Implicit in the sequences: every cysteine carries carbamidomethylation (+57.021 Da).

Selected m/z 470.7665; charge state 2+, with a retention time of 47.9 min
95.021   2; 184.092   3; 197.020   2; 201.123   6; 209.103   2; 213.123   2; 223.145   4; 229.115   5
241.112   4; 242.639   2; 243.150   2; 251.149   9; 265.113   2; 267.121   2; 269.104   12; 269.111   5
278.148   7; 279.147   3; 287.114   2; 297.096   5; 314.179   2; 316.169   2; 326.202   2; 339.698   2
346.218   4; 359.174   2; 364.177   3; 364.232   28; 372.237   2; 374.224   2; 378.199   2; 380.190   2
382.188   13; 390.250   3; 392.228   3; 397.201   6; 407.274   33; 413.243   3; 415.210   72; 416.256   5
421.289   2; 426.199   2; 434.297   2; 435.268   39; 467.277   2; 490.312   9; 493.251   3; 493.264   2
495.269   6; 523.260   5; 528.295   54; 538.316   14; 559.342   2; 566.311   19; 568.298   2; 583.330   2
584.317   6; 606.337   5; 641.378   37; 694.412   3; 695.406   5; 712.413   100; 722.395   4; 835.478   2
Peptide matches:
1) DIALLHMK (prob. 0.90)
Modified residues: none; Elemental formula: C42H73N11O11S; Theoretical neutral mass: 939.5212 Da; Intensity explained: 66%; Cleavages seen: 4 of 7; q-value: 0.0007; Residues whose order the peaks leave open: D1-I2, H6-K8
Annotated peaks:
95.021   2 ?; 184.092   3 ?; 197.020   2 ?; 201.123   6 a2; 209.103   2 ?; 213.123   2 ?; 223.145   4 ?; 229.115   5 b2
241.112   4 internal-HM-CO; 242.639   2 ?; 243.150   2 ?; 251.149   9 internal-LH; 265.113   2 ?; 267.121   2 ?; 269.104   12 internal-HM; 269.111   5 ?
278.148   7 ?; 279.147   3 ?; 287.114   2 ?; 297.096   5 ?; 314.179   2 ?; 316.169   2 ?; 326.202   2 ?; 339.698   2 ?
346.218   4 ?; 359.174   2 ?; 364.177   3 ?; 364.232   28 internal-LLH; 372.237   2 ?; 374.224   2 ?; 378.199   2 ?; 380.190   2 ?
382.188   13 internal-LHM; 390.250   3 ?; 392.228   3 ?; 397.201   6 y3-H2O; 407.274   33 ?; 413.243   3 b4; 415.210   72 y3; 416.256   5 ?
421.289   2 ?; 426.199   2 ?; 434.297   2 ?; 435.268   39 internal-ALLH; 467.277   2 ?; 490.312   9 ?; 493.251   3 ?; 493.264   2 ?
495.269   6 internal-LLHM; 523.260   5 ?; 528.295   54 y4; 538.316   14 ?; 559.342   2 ?; 566.311   19 ?; 568.298   2 ?; 583.330   2 ?
584.317   6 ?; 606.337   5 ?; 641.378   37 y5; 694.412   3 ?; 695.406   5 ?; 712.413   100 y6; 722.395   4 ?; 835.478   2 ?

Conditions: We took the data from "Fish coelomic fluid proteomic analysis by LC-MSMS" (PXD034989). Whole fluids stacked on NuPAGE gel and in-gel trypsin digested; HPLC fractions digested in solution. nanoLC on Aurora C18 column with 120 min (fluids) or 40 min (fractions) gradient, timsTOF Pro PASEF DDA. Proteins were digested with trypsin. Instrument used: timsTOF Pro.